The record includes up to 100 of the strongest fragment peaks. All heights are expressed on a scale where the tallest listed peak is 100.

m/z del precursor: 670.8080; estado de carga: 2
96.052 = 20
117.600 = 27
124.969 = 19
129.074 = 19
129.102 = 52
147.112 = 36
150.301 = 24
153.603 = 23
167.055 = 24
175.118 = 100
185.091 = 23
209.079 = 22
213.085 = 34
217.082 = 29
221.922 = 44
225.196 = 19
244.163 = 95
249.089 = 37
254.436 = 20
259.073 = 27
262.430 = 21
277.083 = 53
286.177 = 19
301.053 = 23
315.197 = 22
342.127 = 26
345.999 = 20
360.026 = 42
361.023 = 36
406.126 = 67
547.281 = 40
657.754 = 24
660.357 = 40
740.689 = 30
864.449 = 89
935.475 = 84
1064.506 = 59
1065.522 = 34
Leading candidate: M[Oxidation]EEAGFITAAER
ID confidence: 99%
PTMs: oxidation on M1
Theoretical neutral mass: 1339.6078 Da
Error: -4.7 ppm
Explained intensity: 42%
Bond coverage: 6 of 11
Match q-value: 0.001
From protein: Penicillin-binding protein 1A (mrcA, A0A0K2GID9)
Location: 247-258
Organism: Nitrospira moscoviensis
Residues whose order the peaks leave open: M1-E2, G5-F6, T8-E11
Fragment annotation: 175.118: y1, 547.281: y5, 660.357: y6, 864.449: y8, 935.475: y9, 277.083: b2, 406.126: b3, 213.085: b2-CH4SO, 259.073: b2-H2O, 342.127: b3-CH4SO, 249.089: a2

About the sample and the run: Sample: Nitrospira moscoviensis. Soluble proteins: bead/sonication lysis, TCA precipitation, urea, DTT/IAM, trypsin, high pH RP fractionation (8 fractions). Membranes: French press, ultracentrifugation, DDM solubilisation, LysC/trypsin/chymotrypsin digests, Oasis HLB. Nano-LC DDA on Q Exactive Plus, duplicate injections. Digestion: trypsin.